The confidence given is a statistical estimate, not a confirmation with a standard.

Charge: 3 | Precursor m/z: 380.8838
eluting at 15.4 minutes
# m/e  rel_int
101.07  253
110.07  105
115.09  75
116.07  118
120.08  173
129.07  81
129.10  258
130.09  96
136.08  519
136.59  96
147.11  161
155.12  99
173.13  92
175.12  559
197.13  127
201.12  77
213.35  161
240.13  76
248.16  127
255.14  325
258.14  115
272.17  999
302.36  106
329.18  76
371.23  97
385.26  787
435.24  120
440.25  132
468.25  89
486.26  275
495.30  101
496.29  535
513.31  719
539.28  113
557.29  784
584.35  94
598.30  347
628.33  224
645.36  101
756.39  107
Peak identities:
y2 272.17
y3 385.26
b5 557.29
y4 513.31
y1 175.12
y4-NH3 496.29
y2-NH3 255.14
b4 486.26
immonium Q 101.07
b6 628.33
b8++ 435.24
b2 258.14
b5-H2O 539.28
b7 756.39
y4-H2O 495.30
b3 371.23
y2++ 136.59
y5 584.35
b4-H2O 468.25
b2-H2O 240.13
Call: KEIDAAQLPR
Confidence: 0.99
Runners-up: nothing close
Precursor error: -0.3 ppm | Bonds covered: 8 of 9 | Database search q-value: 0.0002 | Residues whose order the peaks leave open: K1-E2

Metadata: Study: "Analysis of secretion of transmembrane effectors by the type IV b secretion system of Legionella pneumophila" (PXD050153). The sample was sourced from Legionella pneumophila. Digest: trypsin. Instrument: Q Exactive; fragmentation: HCD.